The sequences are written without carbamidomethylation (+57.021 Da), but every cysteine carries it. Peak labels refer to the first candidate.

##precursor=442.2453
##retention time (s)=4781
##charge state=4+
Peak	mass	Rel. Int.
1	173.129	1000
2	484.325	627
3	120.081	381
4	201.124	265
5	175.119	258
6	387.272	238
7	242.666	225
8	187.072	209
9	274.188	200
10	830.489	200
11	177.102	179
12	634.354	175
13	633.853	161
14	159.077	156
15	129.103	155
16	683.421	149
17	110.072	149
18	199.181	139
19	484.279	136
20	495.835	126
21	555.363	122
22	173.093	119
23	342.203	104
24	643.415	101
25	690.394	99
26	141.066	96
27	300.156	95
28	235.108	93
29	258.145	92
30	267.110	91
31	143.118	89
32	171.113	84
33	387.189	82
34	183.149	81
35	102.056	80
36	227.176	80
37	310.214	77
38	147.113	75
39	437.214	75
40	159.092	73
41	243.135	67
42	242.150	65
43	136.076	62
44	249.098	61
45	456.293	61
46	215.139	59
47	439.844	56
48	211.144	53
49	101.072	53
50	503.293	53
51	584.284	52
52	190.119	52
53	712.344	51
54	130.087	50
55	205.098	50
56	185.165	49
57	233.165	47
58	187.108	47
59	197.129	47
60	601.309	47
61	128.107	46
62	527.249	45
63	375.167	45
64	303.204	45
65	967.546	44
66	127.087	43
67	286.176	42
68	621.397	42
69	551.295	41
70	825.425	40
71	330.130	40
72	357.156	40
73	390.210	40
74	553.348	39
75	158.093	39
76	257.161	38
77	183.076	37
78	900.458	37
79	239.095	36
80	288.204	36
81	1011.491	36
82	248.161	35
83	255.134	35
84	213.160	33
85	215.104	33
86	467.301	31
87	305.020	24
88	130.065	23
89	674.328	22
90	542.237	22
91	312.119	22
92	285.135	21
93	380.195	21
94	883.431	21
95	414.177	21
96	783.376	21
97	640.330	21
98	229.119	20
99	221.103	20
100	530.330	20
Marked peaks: [(175.119, "y1"), (274.188, "y2"), (387.272, "y3"), (484.325, "y4"), (242.666, "y4++"), (555.363, "y5"), (683.421, "y6"), (830.489, "y7"), (967.546, "y8"), (484.279, "y8++"), (633.853, "y11++"), (690.394, "y12++"), (201.124, "b2"), (258.145, "b3"), (387.189, "b4"), (158.093, "y1-NH3"), (257.161, "y2-NH3"), (467.301, "y4-NH3"), (173.129, "a2"), (143.118, "internal-LG-CO"), (159.077, "internal-GE-CO"), (171.113, "internal-LG"), (183.149, "internal-PL-CO"), (185.165, "internal-LV-CO"), (187.072, "internal-GE"), (211.144, "internal-PL"), (213.160, "internal-LV"), (215.139, "internal-EL-CO"), (243.135, "internal-EL"), (249.098, "internal-EH-H2O"), (267.110, "internal-EH"), (285.135, "internal-HF"), (300.156, "internal-LGE"), (310.214, "internal-PLV"), (380.195, "internal-LEH"), (414.177, "internal-EHF"), (437.214, "internal-GLEH"), (542.237, "internal-EHFQ"), (101.072, "immonium Q"), (102.056, "immonium E"), (110.072, "immonium H"), (120.081, "immonium F"), (634.354, "y11++ iso1")]
Sequences that fit:
1) SLGELGLEHFQAPLVR [99%]
PTMs: none
Formula: C80H128N22O23
Error: -0.1 ppm
Matched intensity: 67%
Taxon: Homo sapiens
Residues whose order the peaks leave open: S1-L2, G6-E8

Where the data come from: The analysed material came from Homo sapiens. For digestion, trypsin was used. Which fragmentation method? HCD.